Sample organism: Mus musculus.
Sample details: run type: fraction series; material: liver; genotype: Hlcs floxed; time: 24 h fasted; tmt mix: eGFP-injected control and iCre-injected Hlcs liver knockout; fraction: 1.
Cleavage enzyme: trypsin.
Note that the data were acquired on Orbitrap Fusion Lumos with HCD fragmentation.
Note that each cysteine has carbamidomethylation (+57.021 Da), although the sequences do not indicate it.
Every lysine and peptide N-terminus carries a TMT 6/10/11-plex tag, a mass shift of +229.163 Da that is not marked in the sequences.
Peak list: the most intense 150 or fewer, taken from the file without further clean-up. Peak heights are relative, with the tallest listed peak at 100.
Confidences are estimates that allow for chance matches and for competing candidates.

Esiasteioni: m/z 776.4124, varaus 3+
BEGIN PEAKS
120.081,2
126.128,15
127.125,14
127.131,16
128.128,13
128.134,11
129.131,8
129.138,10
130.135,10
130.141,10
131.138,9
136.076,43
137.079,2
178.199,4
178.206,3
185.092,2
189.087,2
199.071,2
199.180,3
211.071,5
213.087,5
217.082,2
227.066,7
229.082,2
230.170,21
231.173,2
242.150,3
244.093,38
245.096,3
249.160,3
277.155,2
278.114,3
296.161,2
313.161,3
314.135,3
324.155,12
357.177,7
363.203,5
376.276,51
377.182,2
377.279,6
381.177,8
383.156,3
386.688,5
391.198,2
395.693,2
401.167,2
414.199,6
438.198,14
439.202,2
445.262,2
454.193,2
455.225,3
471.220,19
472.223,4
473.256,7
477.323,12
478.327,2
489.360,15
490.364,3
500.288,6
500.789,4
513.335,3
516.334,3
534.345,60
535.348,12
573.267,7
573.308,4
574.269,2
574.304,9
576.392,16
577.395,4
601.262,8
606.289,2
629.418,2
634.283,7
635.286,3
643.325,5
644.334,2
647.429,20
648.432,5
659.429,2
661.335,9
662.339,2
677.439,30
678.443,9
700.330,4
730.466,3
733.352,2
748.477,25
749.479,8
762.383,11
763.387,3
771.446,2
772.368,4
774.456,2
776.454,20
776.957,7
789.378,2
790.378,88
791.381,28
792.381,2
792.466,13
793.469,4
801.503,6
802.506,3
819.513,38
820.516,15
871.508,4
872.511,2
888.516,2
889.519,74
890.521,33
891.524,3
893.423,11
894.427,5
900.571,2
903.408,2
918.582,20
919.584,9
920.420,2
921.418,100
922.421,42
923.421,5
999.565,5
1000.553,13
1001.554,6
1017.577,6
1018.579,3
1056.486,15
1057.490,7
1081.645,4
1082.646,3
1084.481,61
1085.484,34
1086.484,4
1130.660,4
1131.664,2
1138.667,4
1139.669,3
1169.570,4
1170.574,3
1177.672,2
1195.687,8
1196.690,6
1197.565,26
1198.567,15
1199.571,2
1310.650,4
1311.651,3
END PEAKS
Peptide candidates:
1. GGETSEMYLIQPDTSIK - 0.99
Modified residues: only the fixed ones
Chemical formula: C96[13C]8H169N21[15N]2O34S
Calculated mass: 2326.2132 Da
Mass error: +0.9 ppm
Bonds covered: 14 of 16
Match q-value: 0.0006
Source protein: Fibrinogen beta chain (Fgb, Q8K0E8)
Residues: 238-254
Observed mass: 2326.215 Da
Matched peaks:
- 126.128: reporter ion
- 127.125: reporter ion
- 127.131: reporter ion
- 128.128: reporter ion
- 128.134: reporter ion
- 129.131: reporter ion
- 129.138: reporter ion
- 130.135: reporter ion
- 130.141: reporter ion
- 131.138: reporter ion
- 136.076: immonium Y
- 137.079: immonium Y iso1
- 185.092: internal PD-CO
- 189.087: internal TS
- 199.071: internal SE-H2O
- 213.087: internal PD
- 217.082: internal SE
- 230.170: whole tag
- 231.173: whole tag iso1
- 242.150: internal IQ
- 249.160: internal YL-CO
- 277.155: internal YL
- 314.135: internal PDT
- 376.276: y1+
- 377.279: y1+ iso1
- 401.167: internal PDTS
- 445.262: y6++
- 473.256: b3+
- 489.360: y2+
- 490.364: y2+ iso1
- 500.288: y7-H2O++
- 500.789: y7-H2O++ iso1
- 574.304: b4+
- 576.392: y3+
- 577.395: y3+ iso1
- 643.325: b5-H2O+
- 644.334: b5-H2O+ iso1
- 659.429: y4-H2O+
- 661.335: b5+
- 662.339: b5+ iso1
- 677.439: y4+
- 678.443: y4+ iso1
- 762.383: a6+
- 763.387: a6+ iso1
- 772.368: b6-H2O+
- 774.456: y5-H2O+
- 790.378: b6+
- 791.381: b6+ iso1
- 792.381: b6+ iso2
- 792.466: y5+
- 793.469: y5+ iso1
- 871.508: y6-H2O+
- 872.511: y6-H2O+ iso1
- 889.519: y6+
- 890.521: y6+ iso1
- 891.524: y6+ iso2
- 893.423: a7+
- 894.427: a7+ iso1
- 903.408: b7-H2O+
- 921.418: b7+
- 922.421: b7+ iso1
- 923.421: b7+ iso2
- 999.565: y7-H2O+
- 1000.553: y7-NH3+
- 1001.554: y7-NH3+ iso1
- 1017.577: y7+
- 1018.579: y7+ iso1
- 1056.486: a8+
- 1057.490: a8+ iso1
- 1084.481: b8+
- 1085.484: b8+ iso1
- 1086.484: b8+ iso2
- 1130.660: y8+
- 1131.664: y8+ iso1
- 1169.570: a9+
- 1170.574: a9+ iso1
- 1197.565: b9+
- 1198.567: b9+ iso1
- 1199.571: b9+ iso2
- 1310.650: b10+
- 1311.651: b10+ iso1